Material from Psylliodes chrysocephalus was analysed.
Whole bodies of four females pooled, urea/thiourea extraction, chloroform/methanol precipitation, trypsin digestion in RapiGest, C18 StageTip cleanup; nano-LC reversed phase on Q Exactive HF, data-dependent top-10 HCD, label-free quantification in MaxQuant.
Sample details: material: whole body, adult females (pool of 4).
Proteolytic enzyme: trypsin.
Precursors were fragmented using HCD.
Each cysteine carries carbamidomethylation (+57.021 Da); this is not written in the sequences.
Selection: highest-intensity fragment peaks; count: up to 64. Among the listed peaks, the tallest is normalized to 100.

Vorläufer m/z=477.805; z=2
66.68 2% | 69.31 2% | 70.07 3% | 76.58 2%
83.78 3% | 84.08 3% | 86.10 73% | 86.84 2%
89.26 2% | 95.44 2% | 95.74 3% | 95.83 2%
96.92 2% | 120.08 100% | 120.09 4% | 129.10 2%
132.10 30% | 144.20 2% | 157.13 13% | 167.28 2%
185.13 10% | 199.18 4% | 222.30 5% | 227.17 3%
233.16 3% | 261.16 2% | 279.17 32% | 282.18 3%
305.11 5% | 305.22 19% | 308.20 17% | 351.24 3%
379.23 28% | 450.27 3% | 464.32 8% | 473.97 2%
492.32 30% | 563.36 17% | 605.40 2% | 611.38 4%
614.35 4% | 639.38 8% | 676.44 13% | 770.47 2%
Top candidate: LAPPLAIFL, 50% / LAPPIAIFL, 50%
Mass alone cannot separate the I and L versions.
Neutral mass: 953.595 Da
Fragment assignments, taking the likeliest candidate: 132.10: y(1); 279.17: y(2); 185.13: b(2); 282.18: b(3); 379.23: b(4); 492.32: b(5); 563.36: b(6); 676.44: b(7); 261.16: y(2)-18; 157.13: a(2); 351.24: a(4); 464.32: a(5); 308.20: int(PPL); 639.38: int(PPLAIF); 70.07: imm(P); 86.10: imm(L/I); 120.08: imm(F)